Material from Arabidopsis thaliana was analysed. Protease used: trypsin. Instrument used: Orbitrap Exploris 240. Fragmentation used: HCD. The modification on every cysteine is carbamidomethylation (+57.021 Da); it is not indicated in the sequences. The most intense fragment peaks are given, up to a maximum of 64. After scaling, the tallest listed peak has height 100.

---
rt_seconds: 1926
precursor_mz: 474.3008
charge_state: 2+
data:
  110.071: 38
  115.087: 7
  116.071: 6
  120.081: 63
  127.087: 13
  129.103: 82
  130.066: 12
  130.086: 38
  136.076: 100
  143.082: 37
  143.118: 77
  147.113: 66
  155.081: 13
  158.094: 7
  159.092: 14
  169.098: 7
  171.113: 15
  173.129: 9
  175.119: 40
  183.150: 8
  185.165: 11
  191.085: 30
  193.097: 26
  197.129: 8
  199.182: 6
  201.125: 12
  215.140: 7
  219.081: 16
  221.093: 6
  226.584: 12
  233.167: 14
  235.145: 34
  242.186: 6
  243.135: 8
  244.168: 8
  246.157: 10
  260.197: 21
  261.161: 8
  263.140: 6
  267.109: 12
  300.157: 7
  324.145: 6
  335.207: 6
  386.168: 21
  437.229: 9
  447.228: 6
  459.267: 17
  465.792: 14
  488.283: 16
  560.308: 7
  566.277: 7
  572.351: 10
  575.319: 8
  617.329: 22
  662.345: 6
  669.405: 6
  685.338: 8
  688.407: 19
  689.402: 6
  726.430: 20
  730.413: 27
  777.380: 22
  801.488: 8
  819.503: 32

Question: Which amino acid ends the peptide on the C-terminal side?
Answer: Lysine, symbol K.

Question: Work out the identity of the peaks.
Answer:
m/z 147.11: y1 +K
m/z 260.20: y2 +I
m/z 819.50: y7
m/z 575.32: b5
m/z 688.41: b6 +L
m/z 801.49: b7 +I
m/z 129.10: y1-H2O
m/z 130.09: y1-NH3
m/z 242.19: y2-H2O
m/z 169.10: b2-NH3
m/z 465.79: precursor-NH3²⁺
m/z 300.16: internal GIE
m/z 447.23: internal GIEF
m/z 120.08: F immonium

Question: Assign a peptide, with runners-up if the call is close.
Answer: KGIEFLIK 0.99

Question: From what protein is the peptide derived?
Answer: Brefeldin A-inhibited guanine nucleotide-exchange protein 3 (BIG3, Q9LPC5), residues 625 to 632; the same sequence is also encoded elsewhere (other genes: 2).

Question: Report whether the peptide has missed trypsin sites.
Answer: The peptide has 1, after K1.

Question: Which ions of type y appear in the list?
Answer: y1, y2 and y7.

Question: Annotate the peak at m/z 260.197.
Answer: The identity of the m/z 260.197 peak is y2: the last 2 residues (IK), charge 1+.